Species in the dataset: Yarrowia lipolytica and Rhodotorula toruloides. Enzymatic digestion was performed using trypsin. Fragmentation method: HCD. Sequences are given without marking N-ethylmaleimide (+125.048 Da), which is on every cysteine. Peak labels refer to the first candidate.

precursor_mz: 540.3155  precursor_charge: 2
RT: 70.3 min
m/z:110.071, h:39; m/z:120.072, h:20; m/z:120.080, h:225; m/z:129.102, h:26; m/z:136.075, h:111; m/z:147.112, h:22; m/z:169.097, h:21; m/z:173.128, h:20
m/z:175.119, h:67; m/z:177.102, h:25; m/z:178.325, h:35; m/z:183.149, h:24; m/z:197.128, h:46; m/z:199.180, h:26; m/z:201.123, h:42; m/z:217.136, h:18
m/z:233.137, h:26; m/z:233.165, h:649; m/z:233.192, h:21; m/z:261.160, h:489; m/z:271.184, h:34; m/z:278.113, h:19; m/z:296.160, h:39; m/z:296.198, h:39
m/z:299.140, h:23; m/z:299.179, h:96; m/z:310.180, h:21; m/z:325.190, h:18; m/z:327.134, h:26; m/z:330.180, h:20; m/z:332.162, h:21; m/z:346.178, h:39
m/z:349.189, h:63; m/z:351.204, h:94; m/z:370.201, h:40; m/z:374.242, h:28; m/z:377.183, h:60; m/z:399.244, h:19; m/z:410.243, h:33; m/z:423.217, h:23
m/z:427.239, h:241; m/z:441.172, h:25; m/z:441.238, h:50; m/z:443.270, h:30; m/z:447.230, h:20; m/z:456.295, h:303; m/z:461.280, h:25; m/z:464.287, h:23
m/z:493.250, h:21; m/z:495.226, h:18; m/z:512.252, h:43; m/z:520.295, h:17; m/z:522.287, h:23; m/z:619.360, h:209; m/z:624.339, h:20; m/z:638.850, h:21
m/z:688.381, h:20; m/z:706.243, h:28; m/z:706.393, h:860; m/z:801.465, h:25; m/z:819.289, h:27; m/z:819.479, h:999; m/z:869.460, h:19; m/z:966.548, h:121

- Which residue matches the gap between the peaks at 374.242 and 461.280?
  The gap comes to 87.038. The residue that fits is serine (S), residue mass 87.032.

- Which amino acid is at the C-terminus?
  Arginine, R.

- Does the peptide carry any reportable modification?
  None to report.

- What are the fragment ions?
  175.119 y(1), 456.295 y(4), 619.360 y(5), 310.180 y(5)^2, 706.393 y(6), 819.479 y(7), 410.243 y(7)^2, 966.548 y(8), 261.160 b(2), 374.242 b(3), 461.280 b(4), 624.339 b(5), 688.381 y(6)-18, 801.465 y(7)-18, 443.270 b(4)-18, 233.165 a(2), 173.128 internal IS-28, 201.123 internal IS, 120.080 imm F, 136.075 imm Y

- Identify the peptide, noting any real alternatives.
  LFISYPLAR 0.99

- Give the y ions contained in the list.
  y1, y4, y5, y6, y7 and y8.

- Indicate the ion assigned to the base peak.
  The peak at m/z 819.479 comes from y(7), that is, the last 7 residues (ISYPLAR), charge 1+.